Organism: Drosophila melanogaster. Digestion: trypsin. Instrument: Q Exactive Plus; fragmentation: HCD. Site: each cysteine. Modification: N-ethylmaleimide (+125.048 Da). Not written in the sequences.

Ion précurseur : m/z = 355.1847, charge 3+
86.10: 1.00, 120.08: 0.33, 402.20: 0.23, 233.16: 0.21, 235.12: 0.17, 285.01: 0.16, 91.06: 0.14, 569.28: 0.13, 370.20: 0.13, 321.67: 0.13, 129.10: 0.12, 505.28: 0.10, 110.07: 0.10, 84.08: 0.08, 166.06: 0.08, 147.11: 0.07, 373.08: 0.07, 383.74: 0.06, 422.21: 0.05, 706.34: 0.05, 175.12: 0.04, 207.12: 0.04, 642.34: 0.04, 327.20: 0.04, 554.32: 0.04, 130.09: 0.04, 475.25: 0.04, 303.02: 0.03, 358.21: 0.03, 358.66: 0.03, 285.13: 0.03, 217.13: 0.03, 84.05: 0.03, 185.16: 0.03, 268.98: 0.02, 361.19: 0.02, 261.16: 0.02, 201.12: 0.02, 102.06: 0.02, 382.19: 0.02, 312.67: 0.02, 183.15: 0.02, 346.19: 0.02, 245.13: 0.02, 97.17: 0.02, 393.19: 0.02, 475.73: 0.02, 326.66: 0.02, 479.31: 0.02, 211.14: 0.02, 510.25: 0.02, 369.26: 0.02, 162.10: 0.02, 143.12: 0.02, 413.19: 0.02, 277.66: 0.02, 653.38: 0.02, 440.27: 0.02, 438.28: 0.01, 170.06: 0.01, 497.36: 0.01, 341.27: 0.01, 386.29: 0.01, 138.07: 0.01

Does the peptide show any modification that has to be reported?
Yes. Modification(s): oxidation on M8.

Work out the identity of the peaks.
84.08 is imm. K-NH3 | 86.10 is imm. L/I | 110.07 is imm. H | 120.08 is imm. F | 129.10 is y1-H2O | 130.09 is y1-NH3 | 147.11 is y1 | 207.12 is int. PH-CO | 217.13 is int. FP-CO | 233.16 is a2 | 235.12 is int. PH | 245.13 is int. FP | 261.16 is b2 | 285.13 is int. HF | 312.67 is b5-H2O^2 | 321.67 is b5^2 | 358.21 is b3 | 370.20 is y7-CH4SO^2 | 382.19 is int. FPH | 402.20 is y7^2 | 413.19 is int. HFGA | 422.21 is y4 | 475.73 is y8^2 | 505.28 is y5-CH4SO | 510.25 is int. PHFGA | 569.28 is y5 | 642.34 is b5 | 706.34 is y6

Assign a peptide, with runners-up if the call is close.
IFPHFGAM(ox)K (very strong)

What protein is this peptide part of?
LD15904p (pzg, Q9VP57), residues 274 to 282.

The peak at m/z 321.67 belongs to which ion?
m/z 321.67 is due to b5^2, that is, the first 5 residues (IFPHF), charge 2+.